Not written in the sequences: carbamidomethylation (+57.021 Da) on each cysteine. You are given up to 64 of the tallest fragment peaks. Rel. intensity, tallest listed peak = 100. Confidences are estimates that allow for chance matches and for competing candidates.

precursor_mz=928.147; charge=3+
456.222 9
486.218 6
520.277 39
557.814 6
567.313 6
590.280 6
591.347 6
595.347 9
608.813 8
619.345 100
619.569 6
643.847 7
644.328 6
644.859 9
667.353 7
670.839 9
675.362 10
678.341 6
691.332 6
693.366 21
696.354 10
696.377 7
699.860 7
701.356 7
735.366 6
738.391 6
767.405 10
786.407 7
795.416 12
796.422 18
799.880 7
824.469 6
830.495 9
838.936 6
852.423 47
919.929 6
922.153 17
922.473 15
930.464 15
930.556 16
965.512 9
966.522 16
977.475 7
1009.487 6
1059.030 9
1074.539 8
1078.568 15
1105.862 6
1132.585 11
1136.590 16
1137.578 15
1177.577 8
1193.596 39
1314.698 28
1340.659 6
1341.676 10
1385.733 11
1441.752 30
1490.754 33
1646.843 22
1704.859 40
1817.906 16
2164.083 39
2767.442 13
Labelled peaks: 667.353 is y5, 738.391 is y6, 852.423 is y7, 965.512 is y8, 1136.590 is y10, 1193.596 is y11, 1340.659 is y12, 670.839 is y12++, 977.475 is y19++, 2164.083 is y21, 520.277 is b4, 619.345 is b5, 557.814 is b10++, 1314.698 is b12, 1385.733 is b13, 693.366 is b13++, 795.416 is b15++, 1646.843 is b16, 1817.906 is b18, 786.407 is b15-H2O++, 591.347 is a5, 922.473 is parent-NH3+++, 567.313 is internal PIVADA
Candidate sequences:
#1 KDYLVPIVADAEAGFGGNLNAFELMK, probability 99%
Mods: none
Elemental formula: C127H196N30O38S
Calculated mass: 2781.4048 Da
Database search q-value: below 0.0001
From protein: Isocitrate lyase (BKM63_09690, A0A1J7BT80)
Neutral mass: 2781.419 Da
Stretches of unproven order: K1-L4, P6-I7, V8-D10, A11-E12, G17-N18, F22-K26

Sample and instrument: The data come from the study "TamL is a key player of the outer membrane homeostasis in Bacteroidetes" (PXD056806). Sampled organism(s): Flavobacterium johnsoniae. Sample conditions: medium: CYE medium. The protein sample was treated with trypsin for digestion. What were the spectra measured on? timsTOF Pro.